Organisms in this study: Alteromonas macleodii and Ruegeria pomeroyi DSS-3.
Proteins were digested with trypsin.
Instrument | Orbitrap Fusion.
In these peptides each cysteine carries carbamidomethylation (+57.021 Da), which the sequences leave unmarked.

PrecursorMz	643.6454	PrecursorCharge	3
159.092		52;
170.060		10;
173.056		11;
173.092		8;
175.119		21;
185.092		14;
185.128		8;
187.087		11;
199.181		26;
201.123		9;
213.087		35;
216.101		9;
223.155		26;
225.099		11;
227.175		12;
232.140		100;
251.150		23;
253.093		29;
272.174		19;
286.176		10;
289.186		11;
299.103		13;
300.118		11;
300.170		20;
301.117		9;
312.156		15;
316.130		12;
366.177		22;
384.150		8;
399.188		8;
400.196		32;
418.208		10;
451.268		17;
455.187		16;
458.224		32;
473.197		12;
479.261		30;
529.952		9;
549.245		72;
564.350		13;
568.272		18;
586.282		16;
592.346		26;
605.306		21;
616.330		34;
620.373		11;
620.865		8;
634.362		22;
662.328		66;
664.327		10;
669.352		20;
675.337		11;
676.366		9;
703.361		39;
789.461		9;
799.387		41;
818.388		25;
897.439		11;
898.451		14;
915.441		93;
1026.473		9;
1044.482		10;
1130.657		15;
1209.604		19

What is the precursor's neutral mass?
It is 1927.914 Da, since (m/z − 1.00728) × 3 gives that value.

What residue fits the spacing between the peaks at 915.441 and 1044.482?
It works out to 129.041, which fits glutamate (E) (residue mass 129.043).

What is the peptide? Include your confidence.
GDQTAIIWEPDSPTEAAK
Certainty: 0.99

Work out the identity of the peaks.
289.186 -> y3; 616.330 -> y6; 703.361 -> y7; 818.388 -> y8; 915.441 -> y9; 458.224 -> y9^2; 1044.482 -> y10; 173.056 -> b2; 301.117 -> b3; 473.197 -> b5; 586.282 -> b6; 201.123 -> y2-17; 1026.473 -> y10-18; 384.150 -> b4-18; 455.187 -> b5-18; 568.272 -> b6-18; 286.176 -> int(TAI); 300.118 -> int(PDS); 399.188 -> int(PTEA); 159.092 -> immonium W
Likely interfering peptide: LLDHIKPDVVHIMADGR, charge 3, m/z 643.68; its peaks: 175.119 -> y1; 227.175 -> b2; 232.140 -> y2; 479.261 -> b4; 549.245 -> y5; 592.346 -> b5; 662.328 -> y6; 799.387 -> y7; 898.451 -> y8; 1130.657 -> b10; 1209.604 -> y11